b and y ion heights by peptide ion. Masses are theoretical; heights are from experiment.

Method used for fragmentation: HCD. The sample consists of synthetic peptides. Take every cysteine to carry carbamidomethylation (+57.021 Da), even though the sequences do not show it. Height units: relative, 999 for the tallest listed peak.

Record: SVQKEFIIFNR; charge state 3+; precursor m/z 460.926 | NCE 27
MZ=175.119, abundance=59, ion=y1
MZ=187.108, abundance=134, ion=b2
MZ=218.619, abundance=31, ion=y3^2
MZ=275.161, abundance=88, ion=y4^2
MZ=286.656, abundance=6, ion=b5^2
MZ=289.162, abundance=123, ion=y2
MZ=315.166, abundance=47, ion=b3
MZ=331.703, abundance=7, ion=y5^2
MZ=360.190, abundance=24, ion=b6^2
MZ=416.732, abundance=8, ion=b7^2
MZ=436.230, abundance=992, ion=y3
MZ=443.261, abundance=29, ion=b4
MZ=473.274, abundance=8, ion=b8^2
MZ=533.806, abundance=54, ion=y8^2
MZ=549.314, abundance=999, ion=y4
MZ=572.304, abundance=114, ion=b5
MZ=597.835, abundance=90, ion=y9^2
MZ=647.369, abundance=24, ion=y10^2
MZ=662.398, abundance=126, ion=y5
MZ=719.372, abundance=415, ion=b6
MZ=809.467, abundance=59, ion=y6
MZ=832.456, abundance=203, ion=b7
MZ=938.509, abundance=69, ion=y7
MZ=945.540, abundance=12, ion=b8
MZ=1066.604, abundance=4, ion=y8

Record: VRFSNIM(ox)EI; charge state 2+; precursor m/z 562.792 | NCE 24
MZ=132.102, abundance=168, ion=y1
MZ=256.177, abundance=138, ion=b2
MZ=261.145, abundance=265, ion=y2
MZ=302.664, abundance=6, ion=b5^2
MZ=359.206, abundance=137, ion=b6^2
MZ=403.245, abundance=26, ion=b3
MZ=408.180, abundance=400, ion=y3
MZ=432.723, abundance=632, ion=b7^2
MZ=490.277, abundance=67, ion=b4
MZ=497.245, abundance=710, ion=b8^2
MZ=521.264, abundance=72, ion=y4
MZ=604.320, abundance=253, ion=b5
MZ=635.307, abundance=19, ion=y5
MZ=717.404, abundance=936, ion=b6
MZ=722.339, abundance=5, ion=y6
MZ=864.440, abundance=999, ion=b7
MZ=869.407, abundance=62, ion=y7
MZ=993.482, abundance=421, ion=b8
MZ=1025.508, abundance=8, ion=y8

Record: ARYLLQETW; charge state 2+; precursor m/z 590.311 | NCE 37
MZ=205.097, abundance=999, ion=y1
MZ=228.146, abundance=119, ion=b2
MZ=306.145, abundance=429, ion=y2
MZ=391.209, abundance=146, ion=b3
MZ=504.293, abundance=405, ion=b4
MZ=617.377, abundance=737, ion=b5
MZ=745.436, abundance=714, ion=b6
MZ=874.478, abundance=809, ion=b7
MZ=975.526, abundance=200, ion=b8

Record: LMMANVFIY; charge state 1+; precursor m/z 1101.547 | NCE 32
MZ=182.081, abundance=18, ion=y1
MZ=245.132, abundance=999, ion=b2
MZ=295.165, abundance=86, ion=y2
MZ=376.172, abundance=472, ion=b3
MZ=442.234, abundance=34, ion=y3
MZ=447.209, abundance=328, ion=b4
MZ=561.252, abundance=406, ion=b5
MZ=660.321, abundance=786, ion=b6
MZ=807.389, abundance=168, ion=b7
MZ=920.473, abundance=26, ion=b8

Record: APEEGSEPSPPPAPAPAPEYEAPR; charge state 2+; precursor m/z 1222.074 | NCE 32
MZ=169.097, abundance=79, ion=b2
MZ=175.119, abundance=40, ion=y1
MZ=272.172, abundance=156, ion=y2
MZ=298.140, abundance=83, ion=b3
MZ=343.209, abundance=177, ion=y3
MZ=427.182, abundance=124, ion=b4
MZ=472.251, abundance=40, ion=y4
MZ=484.204, abundance=92, ion=b5
MZ=571.236, abundance=90, ion=b6
MZ=634.817, abundance=17, ion=y12^2
MZ=635.315, abundance=121, ion=y5
MZ=700.278, abundance=463, ion=b7
MZ=731.870, abundance=361, ion=y14^2
MZ=780.396, abundance=999, ion=y15^2
MZ=797.331, abundance=62, ion=b8
MZ=861.410, abundance=286, ion=y7
MZ=872.439, abundance=82, ion=y17^2
MZ=884.363, abundance=321, ion=b9
MZ=932.447, abundance=30, ion=y8
MZ=936.960, abundance=27, ion=y18^2
MZ=981.416, abundance=48, ion=b10
MZ=1029.500, abundance=409, ion=y9
MZ=1078.469, abundance=37, ion=b11
MZ=1100.537, abundance=61, ion=y10
MZ=1197.590, abundance=732, ion=y11
MZ=1246.559, abundance=97, ion=b13
MZ=1268.627, abundance=73, ion=y12
MZ=1365.680, abundance=312, ion=y13
MZ=1414.649, abundance=27, ion=b15
MZ=1462.733, abundance=343, ion=y14
MZ=1559.785, abundance=712, ion=y15
MZ=1582.738, abundance=22, ion=b17
MZ=1646.817, abundance=63, ion=y16
MZ=1743.870, abundance=381, ion=y17

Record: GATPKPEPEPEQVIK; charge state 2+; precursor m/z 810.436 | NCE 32
MZ=129.066, abundance=17, ion=b2
MZ=147.113, abundance=156, ion=y1
MZ=230.114, abundance=87, ion=b3
MZ=260.197, abundance=188, ion=y2
MZ=327.166, abundance=19, ion=b4
MZ=359.265, abundance=77, ion=y3
MZ=454.230, abundance=125, ion=b9^2
MZ=470.261, abundance=56, ion=y8^2
MZ=487.324, abundance=81, ion=y4
MZ=502.756, abundance=15, ion=b10^2
MZ=552.314, abundance=12, ion=b6
MZ=583.309, abundance=134, ion=y10^2
MZ=616.366, abundance=13, ion=y5
MZ=631.307, abundance=69, ion=b12^2
MZ=647.356, abundance=80, ion=y11^2
MZ=680.841, abundance=51, ion=b13^2
MZ=681.357, abundance=117, ion=b7
MZ=695.882, abundance=247, ion=y12^2
MZ=713.419, abundance=335, ion=y6
MZ=737.383, abundance=25, ion=b14^2
MZ=746.406, abundance=64, ion=y13^2
MZ=842.462, abundance=12, ion=y7
MZ=907.452, abundance=344, ion=b9
MZ=939.515, abundance=519, ion=y8
MZ=1068.557, abundance=40, ion=y9
MZ=1133.547, abundance=133, ion=b11
MZ=1165.610, abundance=999, ion=y10
MZ=1261.606, abundance=106, ion=b12
MZ=1293.705, abundance=68, ion=y11
MZ=1360.674, abundance=98, ion=b13
MZ=1390.758, abundance=129, ion=y12
MZ=1473.758, abundance=35, ion=b14

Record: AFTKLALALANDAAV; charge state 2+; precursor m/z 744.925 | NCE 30
MZ=118.086, abundance=146, ion=y1
MZ=189.123, abundance=438, ion=y2
MZ=219.113, abundance=188, ion=b2
MZ=260.160, abundance=56, ion=y3
MZ=320.160, abundance=80, ion=b3
MZ=375.187, abundance=18, ion=y4
MZ=408.753, abundance=113, ion=b8^2
MZ=448.255, abundance=61, ion=b4
MZ=465.295, abundance=361, ion=b9^2
MZ=489.230, abundance=48, ion=y5
MZ=500.813, abundance=210, ion=b10^2
MZ=557.835, abundance=66, ion=b11^2
MZ=560.267, abundance=90, ion=y6
MZ=561.340, abundance=218, ion=b5
MZ=615.348, abundance=615, ion=b12^2
MZ=632.377, abundance=489, ion=b6
MZ=650.867, abundance=91, ion=b13^2
MZ=673.352, abundance=50, ion=y7
MZ=745.461, abundance=602, ion=b7
MZ=816.498, abundance=999, ion=b8
MZ=857.473, abundance=28, ion=y9
MZ=929.582, abundance=707, ion=b9
MZ=1000.619, abundance=328, ion=b10
MZ=1114.662, abundance=40, ion=b11
MZ=1169.689, abundance=22, ion=y12
MZ=1229.689, abundance=109, ion=b12
MZ=1270.737, abundance=17, ion=y13
MZ=1300.726, abundance=75, ion=b13
MZ=1371.763, abundance=26, ion=b14